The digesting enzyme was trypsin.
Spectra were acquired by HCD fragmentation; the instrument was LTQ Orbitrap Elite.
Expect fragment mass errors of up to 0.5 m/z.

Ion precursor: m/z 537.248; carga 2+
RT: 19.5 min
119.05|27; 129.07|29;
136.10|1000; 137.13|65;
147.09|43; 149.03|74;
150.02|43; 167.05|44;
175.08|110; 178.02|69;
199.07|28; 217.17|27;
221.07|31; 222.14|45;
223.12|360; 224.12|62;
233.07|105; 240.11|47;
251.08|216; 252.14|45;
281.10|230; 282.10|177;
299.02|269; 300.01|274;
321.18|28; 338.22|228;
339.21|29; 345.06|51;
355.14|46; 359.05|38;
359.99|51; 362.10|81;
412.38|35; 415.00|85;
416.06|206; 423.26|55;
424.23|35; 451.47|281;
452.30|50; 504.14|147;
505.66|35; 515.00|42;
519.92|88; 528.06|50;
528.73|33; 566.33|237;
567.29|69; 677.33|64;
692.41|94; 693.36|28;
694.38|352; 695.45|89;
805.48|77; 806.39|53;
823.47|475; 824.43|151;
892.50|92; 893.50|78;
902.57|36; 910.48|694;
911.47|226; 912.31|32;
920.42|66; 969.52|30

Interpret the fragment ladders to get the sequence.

Precursor m/z 537.248, charge 2+, neutral mass 1072.481 Da.

y series (read from the C-terminus; start 19.018, water plus a proton):
y1 175.08: +156.06 = R
y2 338.22: +163.14 = Y
y3 451.47: +113.25 = L/I
y4 566.33: +114.86 = D
y5 694.38: +128.05 = K/Q
y6 823.47: +129.09 = E
y7 910.48: +87.01 = S
Last y ion to MH+: 163.01 = Y

Spectrum assigned to YSEQDIYR (calc. 1072.483 Da). Telling L from I or K from Q takes more than these masses.

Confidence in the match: 99%
Assigned peaks: y1 +R at 175.08; y2 +Y at 338.22; y3 +I at 451.47; y4 +D at 566.33; y5 +Q at 694.38; y6 +E at 823.47; y6++ at 412.38; y7 +S at 910.48; b2 +YS at 251.08; y2-NH3 at 321.18; y5-NH3 at 677.33; y6-H2O at 805.48; y7-H2O at 892.50; b2-H2O at 233.07; b3-H2O at 362.10; a2 at 223.12; y3 iso1 at 452.30; y4 iso1 at 567.29; y5 iso1 at 695.45; y6 iso1 at 824.43; y7 iso1 at 911.47